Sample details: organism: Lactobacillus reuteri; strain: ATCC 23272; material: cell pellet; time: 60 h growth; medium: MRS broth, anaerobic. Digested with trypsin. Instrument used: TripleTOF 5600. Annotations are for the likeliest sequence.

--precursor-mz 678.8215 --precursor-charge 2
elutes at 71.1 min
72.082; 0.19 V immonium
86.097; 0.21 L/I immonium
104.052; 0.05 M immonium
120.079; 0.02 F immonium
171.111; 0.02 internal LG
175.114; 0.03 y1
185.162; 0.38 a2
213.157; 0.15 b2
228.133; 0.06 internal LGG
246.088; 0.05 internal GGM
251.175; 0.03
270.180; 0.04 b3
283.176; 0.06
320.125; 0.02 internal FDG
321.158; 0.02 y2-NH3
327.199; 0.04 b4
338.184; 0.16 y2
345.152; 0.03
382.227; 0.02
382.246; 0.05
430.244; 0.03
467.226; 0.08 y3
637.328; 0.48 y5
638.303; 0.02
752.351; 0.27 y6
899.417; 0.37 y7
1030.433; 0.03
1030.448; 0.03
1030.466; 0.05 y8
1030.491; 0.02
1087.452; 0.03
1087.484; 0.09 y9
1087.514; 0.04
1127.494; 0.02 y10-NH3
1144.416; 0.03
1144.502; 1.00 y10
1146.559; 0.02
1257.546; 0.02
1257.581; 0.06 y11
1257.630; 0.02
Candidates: {"VLGGMFDGIEYR": "99%"}
Modified residues: none
Formula: C61H93N15O18S
Calculated monoisotopic mass: 1355.6544 Da
Precursor mass error: -19.1 ppm
Explained intensity: 89%
Bonds covered: 10 of 11
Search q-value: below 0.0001
Species: Limosilactobacillus reuteri
Observed mass: 1355.628 Da